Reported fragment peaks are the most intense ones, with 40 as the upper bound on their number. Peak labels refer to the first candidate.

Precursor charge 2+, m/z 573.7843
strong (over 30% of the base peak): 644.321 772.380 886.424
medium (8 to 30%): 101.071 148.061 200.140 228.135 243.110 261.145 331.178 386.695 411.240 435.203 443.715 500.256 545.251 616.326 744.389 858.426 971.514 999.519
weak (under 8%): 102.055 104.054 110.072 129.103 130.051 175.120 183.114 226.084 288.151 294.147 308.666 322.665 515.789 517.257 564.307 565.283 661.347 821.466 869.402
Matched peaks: y1 148.061, y2 261.145, b2 288.151, b4 545.251, b5 644.321, b5^2+ 322.665, b6 772.380, b6^2+ 386.695, b7 886.424, b7^2+ 443.715, b8^2+ 500.256, y1-H2O 130.051, b7-NH3 869.402, b7-NH3^2+ 435.203, a4 517.257, a5 616.326, a6 744.389, a7 858.426, internal-QV-CO 200.140, internal-QV 228.135, internal-QN 243.110, immonium Q 101.071, immonium E 102.055, immonium M 104.054
ID: MREQVQNIE
Confidence in the match: 99%
Modifications: none
Chemical formula: C46H79N15O17S
Calculated monoisotopic mass: 1145.5499 Da
Mass error: +3.6 ppm
Explained intensity: 80%
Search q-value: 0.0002
Precursor neutral mass: 1145.554 Da

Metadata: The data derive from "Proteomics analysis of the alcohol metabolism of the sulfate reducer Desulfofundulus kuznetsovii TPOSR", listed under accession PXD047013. The sample derives from Desulfofundulus sp. TPOSR. Digestion enzyme: trypsin. Run on Orbitrap Exploris 480, fragmented with HCD.